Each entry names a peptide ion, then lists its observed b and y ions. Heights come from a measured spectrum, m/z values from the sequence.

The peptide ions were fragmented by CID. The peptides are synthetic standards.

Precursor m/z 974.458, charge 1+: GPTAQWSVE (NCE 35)
455.225 102 b5
520.240 45 y4
641.304 352 b6
648.299 68 y5
719.336 34 y6
728.336 204 b7
820.384 11 y7
827.405 999 b8
917.436 11 y8

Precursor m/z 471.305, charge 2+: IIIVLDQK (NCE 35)
227.175 370 b2
275.171 50 y2
340.259 110 b3
358.221 50 y6++
390.198 100 y3
414.763 10 y7++
439.328 110 b4
503.282 130 y4
552.412 70 b5
602.351 240 y5
667.439 50 b6
715.435 999 y6
795.497 20 b7
828.519 20 y7

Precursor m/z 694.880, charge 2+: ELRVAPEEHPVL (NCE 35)
328.223 280 y3
399.235 30 b3
462.743 30 b8++
465.282 40 y4
498.303 20 b4
531.272 500 b9++
569.341 110 b5
573.817 20 y10++
579.799 210 b10++
594.325 90 y5
629.333 919 b11++
630.359 320 y11++
666.393 60 b6
795.436 270 b7
820.420 120 y7
891.457 30 y8
924.479 310 b8
990.525 30 y9
1061.537 999 b9

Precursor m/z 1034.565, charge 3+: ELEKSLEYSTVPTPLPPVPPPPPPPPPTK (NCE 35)
367.216 10 y7++
415.742 20 y8++
442.266 20 y4
464.269 70 y9++
500.271 10 b4
512.795 30 y10++
539.319 20 y5
540.266 10 b9++
561.321 290 y11++
587.304 20 b5
636.372 20 y6
700.388 20 b6
707.908 999 y14++
733.424 60 y7
764.450 10 y15++
812.977 90 y16++
829.430 20 b7
830.477 60 y8
844.443 40 b15++
892.969 30 b16++
912.027 749 y18++
927.530 150 y9
941.496 30 b17++
961.561 130 y19++
991.030 70 b18++
992.494 60 b8
1012.085 60 y20++
1024.583 20 y10
1055.601 30 y21++
1079.526 30 b9
1121.635 230 y11
1137.133 60 y22++
1180.573 60 b10
1201.654 20 y23++
1220.704 10 y12
1279.642 300 b11
1282.188 40 b24++
1301.712 20 y25++
1317.757 30 y13
1376.694 10 b12
1414.809 70 y14
1430.281 20 y27++
1477.742 60 b13
1478.291 60 b28++
1687.879 150 b15
1981.053 110 b18

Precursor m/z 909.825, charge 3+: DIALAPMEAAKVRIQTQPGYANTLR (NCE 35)
300.155 30 b3
413.239 20 b4
484.277 20 b5
759.413 30 y13++
808.947 40 y14++
872.995 30 y15++
891.468 30 y8
944.032 50 y17++
1008.553 40 y18++
1074.073 30 y19++
1122.599 999 y20++
1158.118 320 y21++
1214.660 70 y22++
1250.179 60 y23++